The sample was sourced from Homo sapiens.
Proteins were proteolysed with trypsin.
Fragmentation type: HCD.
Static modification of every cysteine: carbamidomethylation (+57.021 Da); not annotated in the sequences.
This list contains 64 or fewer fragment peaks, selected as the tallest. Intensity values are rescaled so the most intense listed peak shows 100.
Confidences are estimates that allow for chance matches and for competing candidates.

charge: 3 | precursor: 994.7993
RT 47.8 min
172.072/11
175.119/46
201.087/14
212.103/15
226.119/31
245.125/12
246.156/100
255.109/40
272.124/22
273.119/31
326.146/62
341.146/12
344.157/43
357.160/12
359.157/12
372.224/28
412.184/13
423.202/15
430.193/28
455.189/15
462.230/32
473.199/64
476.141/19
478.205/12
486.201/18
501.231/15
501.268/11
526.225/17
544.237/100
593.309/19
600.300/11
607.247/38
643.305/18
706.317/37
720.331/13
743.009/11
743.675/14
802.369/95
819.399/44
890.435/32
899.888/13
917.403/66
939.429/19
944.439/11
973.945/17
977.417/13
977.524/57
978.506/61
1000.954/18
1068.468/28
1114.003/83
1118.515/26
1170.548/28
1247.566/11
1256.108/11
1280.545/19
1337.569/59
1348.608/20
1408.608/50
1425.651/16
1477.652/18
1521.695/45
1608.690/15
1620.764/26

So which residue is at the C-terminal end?
Arginine (R).

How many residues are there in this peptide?
28 residues long.

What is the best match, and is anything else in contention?
[+43.0058]-AGTAEAVIPENHEVLAGPDEHPQDTDAR
Confidence: 99%
Next best: nothing close

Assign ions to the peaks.
b2 (172.072), y1 (175.119), internal AE (201.087), internal PQ (226.119), a3 (245.125), y2 (246.156), b3-H2O (255.109), internal AEA (272.124), b3 (273.119), b4-H2O (326.146), internal PEN (341.146), b4 (344.157), internal GTAE (359.157), b5-H2O (455.189), y4 (462.230), b5 (473.199), internal PENH (478.205), b6-H2O (526.225), b6 (544.237), internal PENHE (607.247), b7 (643.305), internal PENHEV (706.317), y7 (802.369), y8 (939.429), y18²⁺ (1000.954), y9 (1068.468), y20²⁺ (1114.003), y21²⁺ (1170.548), y11 (1280.545), y12 (1337.569), y13 (1408.608), y14 (1521.695), y15 (1620.764)

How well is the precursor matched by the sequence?
Theoretical m/z 994.7990; mass error +0.3 ppm.

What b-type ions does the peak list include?
b2, b3, b4, b5, b6 and b7.

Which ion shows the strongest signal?
The ion y2 accounts for m/z 246.156: the last 2 residues (AR), charge 1+.

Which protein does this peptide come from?
Ubiquitin carboxyl-terminal hydrolase MINDY-1 (MINDY1, Q8N5J2), residues 14 to 41.